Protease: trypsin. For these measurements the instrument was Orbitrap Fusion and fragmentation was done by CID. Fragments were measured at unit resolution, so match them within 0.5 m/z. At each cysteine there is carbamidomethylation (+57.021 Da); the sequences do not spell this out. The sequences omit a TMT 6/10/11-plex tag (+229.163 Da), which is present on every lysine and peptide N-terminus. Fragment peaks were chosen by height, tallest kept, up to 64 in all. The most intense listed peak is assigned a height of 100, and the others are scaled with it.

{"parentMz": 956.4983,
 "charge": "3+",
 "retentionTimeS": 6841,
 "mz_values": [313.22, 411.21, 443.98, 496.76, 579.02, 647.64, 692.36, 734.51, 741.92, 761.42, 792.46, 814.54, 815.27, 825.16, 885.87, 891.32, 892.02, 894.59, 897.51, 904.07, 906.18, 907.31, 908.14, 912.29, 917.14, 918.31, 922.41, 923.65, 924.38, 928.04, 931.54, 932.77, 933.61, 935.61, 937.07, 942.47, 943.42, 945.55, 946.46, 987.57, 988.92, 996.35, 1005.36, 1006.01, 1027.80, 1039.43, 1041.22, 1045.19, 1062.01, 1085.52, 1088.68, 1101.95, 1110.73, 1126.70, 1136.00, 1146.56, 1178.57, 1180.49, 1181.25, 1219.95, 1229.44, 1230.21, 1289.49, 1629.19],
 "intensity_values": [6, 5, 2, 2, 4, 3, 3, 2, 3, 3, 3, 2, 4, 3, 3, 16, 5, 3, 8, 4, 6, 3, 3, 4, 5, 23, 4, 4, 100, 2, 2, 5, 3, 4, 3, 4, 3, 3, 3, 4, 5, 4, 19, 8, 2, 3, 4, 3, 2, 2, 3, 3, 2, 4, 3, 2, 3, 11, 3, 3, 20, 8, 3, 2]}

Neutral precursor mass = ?
Taking the proton mass 1.00728 off the m/z and then multiplying by 3 gives 2866.473 Da.

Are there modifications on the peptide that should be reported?
Yes, the peptide bears phosphorylation on T1 and phosphorylation on S5.

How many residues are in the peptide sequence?
It has 21 residues.

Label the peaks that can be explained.
b1 = 411.21, b4 = 692.36, y5 = 734.51, b5-H3PO4 = 761.42, y13²⁺ = 814.54, b13²⁺ = 891.32, b14-H3PO4²⁺ = 906.18, y16²⁺ = 1005.36, b17-H3PO4²⁺ = 1062.01, y17²⁺ = 1088.68, y19²⁺ or y20-H3PO4²⁺ = 1180.49, y20²⁺ = 1229.44

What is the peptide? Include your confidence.
T(+79.97)PALS(+79.97)PQRPLTTQQPQSGTLK
ID confidence: probable, 90%
Other candidates: T(+79.97)PALSPQRPLTTQQPQS(+79.97)GTLK, unlikely, 5%
Too few site-determining ions to place the modification firmly.

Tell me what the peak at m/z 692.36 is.
That's b4 at m/z 692.36, in other words the first 4 residues (TPAL), charge 1+.

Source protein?
Synapsin-2 (Syn2, Q64332), residues 422 to 442.

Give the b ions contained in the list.
b1, b4 and b13.

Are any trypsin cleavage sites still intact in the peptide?
The peptide contains none.